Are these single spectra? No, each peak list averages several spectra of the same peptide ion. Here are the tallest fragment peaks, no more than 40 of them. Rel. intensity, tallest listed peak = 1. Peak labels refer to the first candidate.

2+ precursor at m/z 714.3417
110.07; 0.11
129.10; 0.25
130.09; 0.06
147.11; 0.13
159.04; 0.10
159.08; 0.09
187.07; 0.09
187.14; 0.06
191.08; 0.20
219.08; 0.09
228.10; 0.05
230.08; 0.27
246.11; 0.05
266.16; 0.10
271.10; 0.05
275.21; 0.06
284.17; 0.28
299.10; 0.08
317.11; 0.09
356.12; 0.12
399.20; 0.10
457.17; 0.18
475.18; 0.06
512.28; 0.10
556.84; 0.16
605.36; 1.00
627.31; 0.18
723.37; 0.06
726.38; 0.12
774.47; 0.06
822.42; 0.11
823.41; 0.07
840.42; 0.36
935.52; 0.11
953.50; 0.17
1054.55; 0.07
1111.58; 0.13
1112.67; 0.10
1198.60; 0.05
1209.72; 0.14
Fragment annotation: 147.11: y1 | 284.17: y2 | 399.20: y3 | 512.28: y4 | 627.31: y5 | 726.38: y6 | 840.42: y7 | 953.50: y8 | 1054.55: y9 | 1111.58: y10 | 1198.60: y11 | 159.04: b1 | 230.08: b2 | 317.11: b3 | 475.18: b5 | 129.10: y1-H2O | 130.09: y1-NH3 | 266.16: y2-H2O | 299.10: b3-H2O | 356.12: b4-H2O | 457.17: b5-H2O | 159.08: int. AS | 228.10: int. SGT-H2O | 246.11: int. SGT | 110.07: Imm-H
Likeliest peptide: (carb)-DASGTINVDIDHK
Confidence in the match: 99%
Modified residues: carbamylation on the N-terminus; Matched intensity: 58%; Protein: Protein YgiW (ygiW, P0ADU5); Residues: 80-92

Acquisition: In terms of species, the sample is from Escherichia coli. Dissociation method: HCD.